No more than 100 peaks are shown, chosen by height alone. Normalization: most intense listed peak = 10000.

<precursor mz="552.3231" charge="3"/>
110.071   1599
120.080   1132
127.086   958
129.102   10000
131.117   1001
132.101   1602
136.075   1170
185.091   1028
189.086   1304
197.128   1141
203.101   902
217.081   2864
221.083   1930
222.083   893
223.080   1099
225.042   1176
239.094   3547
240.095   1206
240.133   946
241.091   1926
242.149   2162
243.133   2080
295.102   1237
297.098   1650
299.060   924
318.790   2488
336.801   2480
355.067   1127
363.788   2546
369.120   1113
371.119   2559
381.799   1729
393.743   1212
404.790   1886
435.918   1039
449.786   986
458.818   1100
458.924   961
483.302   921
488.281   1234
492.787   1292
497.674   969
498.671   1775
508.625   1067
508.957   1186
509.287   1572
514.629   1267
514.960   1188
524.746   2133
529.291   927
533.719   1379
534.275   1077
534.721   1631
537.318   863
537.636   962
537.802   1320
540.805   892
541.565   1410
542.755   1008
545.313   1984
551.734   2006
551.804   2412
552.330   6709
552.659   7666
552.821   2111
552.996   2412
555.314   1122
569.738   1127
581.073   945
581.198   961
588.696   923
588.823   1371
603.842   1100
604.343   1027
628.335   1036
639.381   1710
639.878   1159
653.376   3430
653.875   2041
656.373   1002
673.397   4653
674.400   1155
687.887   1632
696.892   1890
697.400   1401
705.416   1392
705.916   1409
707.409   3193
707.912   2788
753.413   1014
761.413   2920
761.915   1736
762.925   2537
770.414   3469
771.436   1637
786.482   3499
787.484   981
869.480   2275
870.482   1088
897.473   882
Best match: LQSKNAGAVIGKGGKNI
Match probability: 0.99
Modified residues: none
Precursor mass error: -3.1 ppm
Matched intensity: 23%
Bonds covered: 8 of 16
Precursor neutral mass: 1653.947 Da
Order not fixed by the main ion series: S3-A8, G11-K12, G13-K15
Assignments: 132.101 y1+, 488.281 y5+, 673.397 y7+, 786.482 y8+, 393.743 y8++, 707.409 y15++, 771.436 y16++, 514.629 y16+++, 242.149 b2+, 770.414 b8+, 869.480 b9+, 705.416 b15++, 656.373 y7-NH3+, 762.925 y16-NH3++, 696.892 b15-NH3++, 514.960 y16+++ iso1, 674.400 y7+ iso1, 705.916 b15++ iso1, 707.912 y15++ iso1, 787.484 y8+ iso1, 870.482 b9+ iso1

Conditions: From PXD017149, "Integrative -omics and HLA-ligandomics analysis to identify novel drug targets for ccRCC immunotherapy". Derived from Homo sapiens. Recorded for this sample: material: tumor tissue; clinical group: clear cell renal cell carcinoma; extract: HLA class II peptides (Tü39 and L243 immunoprecipitation). Digestion enzyme: none used. Data were collected with HCD fragmentation on LTQ Orbitrap.